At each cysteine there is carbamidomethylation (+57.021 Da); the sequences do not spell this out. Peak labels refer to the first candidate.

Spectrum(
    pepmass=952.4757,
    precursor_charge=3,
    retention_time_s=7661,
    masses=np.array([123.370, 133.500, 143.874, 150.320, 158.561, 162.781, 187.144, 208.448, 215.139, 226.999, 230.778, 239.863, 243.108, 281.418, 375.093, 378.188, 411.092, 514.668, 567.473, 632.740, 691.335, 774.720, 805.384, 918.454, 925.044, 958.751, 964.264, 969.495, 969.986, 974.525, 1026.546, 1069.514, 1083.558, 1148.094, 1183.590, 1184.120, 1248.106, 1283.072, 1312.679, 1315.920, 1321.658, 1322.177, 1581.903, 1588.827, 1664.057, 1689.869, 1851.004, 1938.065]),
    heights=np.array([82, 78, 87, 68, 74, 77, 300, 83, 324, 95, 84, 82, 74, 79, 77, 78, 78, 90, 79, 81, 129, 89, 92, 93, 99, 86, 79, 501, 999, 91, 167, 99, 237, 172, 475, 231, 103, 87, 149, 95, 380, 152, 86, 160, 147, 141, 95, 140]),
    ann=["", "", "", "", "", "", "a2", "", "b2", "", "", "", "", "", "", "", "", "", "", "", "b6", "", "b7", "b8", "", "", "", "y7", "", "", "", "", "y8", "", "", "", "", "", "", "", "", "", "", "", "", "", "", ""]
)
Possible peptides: {"TIFEAENIPIDWETINIK(+100.02)QTDHK": "more likely than not, 70%", "TIFEAENIPIDWETINIKQTDHK(+100.02)": "less likely, 20%"}
The doubt is over which residue is modified.
Species: Saccharomyces cerevisiae
Measured neutral mass: 2854.405 Da

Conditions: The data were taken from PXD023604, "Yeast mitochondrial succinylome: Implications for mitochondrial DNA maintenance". organism=Saccharomyces cerevisiae. The study maps lysine succinylation of proteins in purified mitochondria of Saccharomyces cerevisiae. Mitoplasts from wild type and an LSC1 deletion strain (succinyl-CoA ligase subunit) were analysed in biological triplicates, with anti-succinyllysine enrichment and a protein background aliquot. Recorded for this sample: material: mitochondria (mitoplasts); genotype: wild type; extract: anti-succinyllysine enrichment. The proteins had been digested by trypsin. Setup: LTQ Orbitrap Elite, HCD.